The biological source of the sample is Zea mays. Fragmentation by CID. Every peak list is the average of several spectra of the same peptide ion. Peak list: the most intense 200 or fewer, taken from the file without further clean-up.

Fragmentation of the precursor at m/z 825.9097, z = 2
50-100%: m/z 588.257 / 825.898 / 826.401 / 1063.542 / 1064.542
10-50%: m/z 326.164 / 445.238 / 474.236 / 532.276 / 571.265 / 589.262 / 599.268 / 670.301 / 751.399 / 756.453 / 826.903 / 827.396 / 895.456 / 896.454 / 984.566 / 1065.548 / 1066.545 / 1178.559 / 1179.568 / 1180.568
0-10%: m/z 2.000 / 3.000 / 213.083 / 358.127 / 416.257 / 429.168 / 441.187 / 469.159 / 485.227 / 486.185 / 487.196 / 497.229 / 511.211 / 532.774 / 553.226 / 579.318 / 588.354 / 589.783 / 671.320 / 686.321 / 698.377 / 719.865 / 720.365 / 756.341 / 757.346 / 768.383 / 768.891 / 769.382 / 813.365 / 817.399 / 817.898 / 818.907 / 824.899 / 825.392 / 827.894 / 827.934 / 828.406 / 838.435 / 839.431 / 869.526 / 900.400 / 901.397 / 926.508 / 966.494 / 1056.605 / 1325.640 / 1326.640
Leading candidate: DPLFDPAGSATYAAVR, 0.99
Intensity explained: 80%; Stretches of unproven order: A10-T11, A13-R16
Explained peaks:
213.083	b2
326.164	b3
416.257	y4
485.227	internal PAGSAT
532.276	y11++
532.774	y11++ isotope
579.318	y5
588.257	b5
589.262	b5 isotope
589.783	y12++
719.865	y14++
720.365	y14++ isotope
751.399	y7
756.341	b7
757.346	b7 isotope
768.383	y15++
768.891	y15++ isotope
769.382	y15++ 2nd isotope
813.365	b8
817.399	p-NH3++
817.898	p-NH3++ isotope
825.898	p++
826.401	p++ isotope
826.903	p++ 2nd isotope
827.396	p++ 3rd isotope
838.435	y8
895.456	y9
896.454	y9 isotope
900.400	b9
901.397	b9 isotope
966.494	y10
1063.542	y11
1064.542	y11 isotope
1065.548	y11 2nd isotope
1066.545	y11 3rd isotope
1178.559	y12
1179.568	y12 isotope
1180.568	y12 2nd isotope
1325.640	y13
1326.640	y13 isotope